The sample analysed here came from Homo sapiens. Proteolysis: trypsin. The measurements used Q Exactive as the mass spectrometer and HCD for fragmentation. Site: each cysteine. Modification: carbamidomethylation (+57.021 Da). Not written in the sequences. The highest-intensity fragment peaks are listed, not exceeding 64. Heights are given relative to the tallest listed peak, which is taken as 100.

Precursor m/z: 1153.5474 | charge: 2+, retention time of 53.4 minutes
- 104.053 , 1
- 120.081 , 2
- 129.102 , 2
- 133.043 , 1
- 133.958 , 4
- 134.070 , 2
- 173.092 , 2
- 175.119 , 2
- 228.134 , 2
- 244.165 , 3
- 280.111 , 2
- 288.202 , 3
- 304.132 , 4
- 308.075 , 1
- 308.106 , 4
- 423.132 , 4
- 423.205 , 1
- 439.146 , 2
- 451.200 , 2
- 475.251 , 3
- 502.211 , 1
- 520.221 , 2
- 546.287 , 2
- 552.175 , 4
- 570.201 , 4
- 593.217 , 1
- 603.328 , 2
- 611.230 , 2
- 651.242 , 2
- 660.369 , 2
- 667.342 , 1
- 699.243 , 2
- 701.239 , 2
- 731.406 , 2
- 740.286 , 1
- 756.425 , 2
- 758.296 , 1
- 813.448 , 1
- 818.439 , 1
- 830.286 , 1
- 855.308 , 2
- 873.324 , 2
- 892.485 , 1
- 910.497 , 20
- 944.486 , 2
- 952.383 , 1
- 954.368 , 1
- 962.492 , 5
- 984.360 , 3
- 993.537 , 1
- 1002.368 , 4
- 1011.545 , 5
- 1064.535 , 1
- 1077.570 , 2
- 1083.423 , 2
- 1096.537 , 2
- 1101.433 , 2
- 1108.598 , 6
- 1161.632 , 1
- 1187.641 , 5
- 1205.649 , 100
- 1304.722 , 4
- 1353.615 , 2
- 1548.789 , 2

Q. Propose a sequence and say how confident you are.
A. TAMFCFDEVPPTPGPIASGSPK
Chance of being right: 0.99

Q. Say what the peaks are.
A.
1205.649: y(13)
910.497: y(10)
1108.598: y(12)
1187.641: y(13)-H2O
1011.545: y(11)
1304.722: y(14)
308.106: int. FC
570.201: int. FCFD
423.132: int. CFD
1002.368: b(8)
552.175: int. CFDE
304.132: b(3)
984.360: b(8)-H2O
244.165: y(2)
475.251: y(5)
873.324: b(7)
439.146: int. MFC
855.308: b(7)-H2O
1101.433: b(9)
546.287: y(6)
603.328: y(13)^2
129.102: y(1)-H2O
756.425: y(8)
451.200: b(4)
120.081: immonium F
1083.423: b(9)-H2O
1548.789: y(16)
280.111: int. FC-CO
173.092: b(2)
611.230: b(5)
104.053: immonium M
740.286: b(6)-H2O
892.485: y(10)-H2O
993.537: y(11)-H2O
813.448: y(9)
133.043: immonium C(cam)
593.217: b(5)-H2O
423.205: a(4)
758.296: b(6)

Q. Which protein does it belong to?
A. Synaptopodin 2-like protein (SYNPO2L, Q9H987), residues 859 to 880.

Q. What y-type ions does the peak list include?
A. y2, y5, y6, y8, y9, y10, y11, y12, y13, y14 and y16.